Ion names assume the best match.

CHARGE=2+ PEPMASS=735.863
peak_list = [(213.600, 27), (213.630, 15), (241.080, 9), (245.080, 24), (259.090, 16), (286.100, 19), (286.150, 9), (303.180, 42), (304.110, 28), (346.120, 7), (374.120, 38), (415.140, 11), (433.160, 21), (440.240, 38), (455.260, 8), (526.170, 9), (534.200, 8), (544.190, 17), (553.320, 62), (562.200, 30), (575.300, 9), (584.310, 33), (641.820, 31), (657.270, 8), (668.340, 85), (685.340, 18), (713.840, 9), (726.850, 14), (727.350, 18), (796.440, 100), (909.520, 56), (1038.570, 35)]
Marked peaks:
m/z 303.18: y2
m/z 440.24: y3
m/z 553.32: y4
m/z 668.34: y5
m/z 796.44: y6
m/z 909.52: y7
m/z 455.26: y7(2+)
m/z 1038.57: y8
m/z 584.31: y9(2+)
m/z 641.82: y10(2+)
m/z 685.34: y11(2+)
m/z 304.11: b3
m/z 433.16: b4
m/z 562.20: b5
m/z 286.15: y2-NH3
m/z 575.30: y9-H2O(2+)
m/z 286.10: b3-H2O
m/z 415.14: b4-H2O
m/z 544.19: b5-H2O
m/z 657.27: b6-H2O
m/z 534.20: a5
m/z 726.85: p-H2O(2+)
m/z 727.35: p-NH3(2+)
m/z 241.08: EE-H2O internal
m/z 259.09: EE internal
m/z 374.12: DEE internal
Call: TSDEEIKDLHQR
Confidence: 0.99
Could also be: none found
Cleavages seen: 10 of 11 | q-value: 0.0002 | Measured neutral mass: 1469.711 Da | Specificity: one end was not made by the enzyme

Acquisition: The sample under study is from Rattus norvegicus. Protein digestion was performed with trypsin. The spectra were recorded on Q Exactive HF-X.